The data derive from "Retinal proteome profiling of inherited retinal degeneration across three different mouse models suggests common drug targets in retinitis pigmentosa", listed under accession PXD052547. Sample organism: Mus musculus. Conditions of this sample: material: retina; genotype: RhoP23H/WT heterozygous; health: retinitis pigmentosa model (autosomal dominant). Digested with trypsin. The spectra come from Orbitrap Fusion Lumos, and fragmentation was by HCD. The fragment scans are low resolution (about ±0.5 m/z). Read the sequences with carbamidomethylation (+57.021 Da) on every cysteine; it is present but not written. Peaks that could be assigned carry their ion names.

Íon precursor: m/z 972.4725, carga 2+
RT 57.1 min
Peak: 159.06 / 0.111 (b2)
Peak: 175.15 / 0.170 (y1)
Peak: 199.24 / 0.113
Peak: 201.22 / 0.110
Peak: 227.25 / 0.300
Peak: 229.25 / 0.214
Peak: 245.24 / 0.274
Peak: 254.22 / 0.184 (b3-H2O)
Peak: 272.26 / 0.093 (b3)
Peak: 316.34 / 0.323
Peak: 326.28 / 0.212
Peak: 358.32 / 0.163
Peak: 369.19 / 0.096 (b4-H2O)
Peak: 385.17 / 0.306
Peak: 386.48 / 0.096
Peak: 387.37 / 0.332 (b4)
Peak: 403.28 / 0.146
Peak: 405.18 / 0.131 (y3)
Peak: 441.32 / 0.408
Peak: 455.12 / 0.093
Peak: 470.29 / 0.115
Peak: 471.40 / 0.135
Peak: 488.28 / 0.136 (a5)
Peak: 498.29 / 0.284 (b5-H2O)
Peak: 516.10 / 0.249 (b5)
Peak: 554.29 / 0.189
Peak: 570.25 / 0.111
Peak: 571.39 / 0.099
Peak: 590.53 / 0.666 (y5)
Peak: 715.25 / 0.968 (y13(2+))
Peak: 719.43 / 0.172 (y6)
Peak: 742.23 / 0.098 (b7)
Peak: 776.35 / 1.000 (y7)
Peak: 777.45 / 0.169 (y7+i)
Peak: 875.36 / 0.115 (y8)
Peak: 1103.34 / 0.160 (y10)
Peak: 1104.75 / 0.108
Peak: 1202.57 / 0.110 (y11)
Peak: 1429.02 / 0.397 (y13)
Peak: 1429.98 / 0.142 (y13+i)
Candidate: ASIDEPEVDIVGEGQTER
Confidence: very likely, 90%
Mods: none | Formula: C80H130N22O34 | Calculated monoisotopic mass: 1942.9120 Da | Precursor mass error: +9.5 ppm | Backbone bonds with an ion: 12 of 17 | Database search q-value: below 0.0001 | Protein's organism: Mus musculus | Neutral mass: 1942.930 Da | Residues the ladder does not order: A1-S2, P6-E7, D9-I10, G14-Q15, T16-E17